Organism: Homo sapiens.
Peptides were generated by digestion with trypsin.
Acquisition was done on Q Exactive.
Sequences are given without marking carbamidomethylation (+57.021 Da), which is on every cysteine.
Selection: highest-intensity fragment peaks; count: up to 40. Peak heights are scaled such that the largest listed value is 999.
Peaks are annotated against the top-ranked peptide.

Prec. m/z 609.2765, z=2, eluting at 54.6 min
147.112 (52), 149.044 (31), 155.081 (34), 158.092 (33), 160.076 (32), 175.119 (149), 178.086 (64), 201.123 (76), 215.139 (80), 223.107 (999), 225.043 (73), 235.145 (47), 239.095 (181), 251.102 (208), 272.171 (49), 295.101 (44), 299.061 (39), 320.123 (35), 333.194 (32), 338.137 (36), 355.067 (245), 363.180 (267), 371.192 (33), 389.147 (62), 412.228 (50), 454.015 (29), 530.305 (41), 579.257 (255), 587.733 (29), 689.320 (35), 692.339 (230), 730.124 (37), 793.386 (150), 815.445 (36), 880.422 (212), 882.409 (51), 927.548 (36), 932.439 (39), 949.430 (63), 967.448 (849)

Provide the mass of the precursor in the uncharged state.
Subtract 1.00728 from the m/z and multiply the result by 2: 1216.538 Da.

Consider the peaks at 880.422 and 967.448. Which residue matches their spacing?
The match is serine (S): gap 87.026, residue mass 87.032.

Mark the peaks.
y1 = 175.119, y3 = 363.180, y5 = 579.257, y6 = 692.339, y7 = 793.386, y8 = 880.422, y9 = 967.448, b2 = 251.102, b3 = 338.137, y1-NH3 = 158.092, y9-H2O = 949.430, b3-H2O = 320.123, a2 = 223.107, int TL = 215.139

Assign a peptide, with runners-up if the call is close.
SYSSTLTDMGR
Confidence: secure
Alternatives: none

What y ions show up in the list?
y1, y3, y5, y6, y7, y8 and y9.

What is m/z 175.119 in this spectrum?
m/z 175.119 is identified as y1, representing the last residue (R), charge 1+.

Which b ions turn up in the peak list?
b2 and b3.

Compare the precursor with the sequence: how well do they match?
The expected m/z is 609.2770, making the error -0.8 ppm.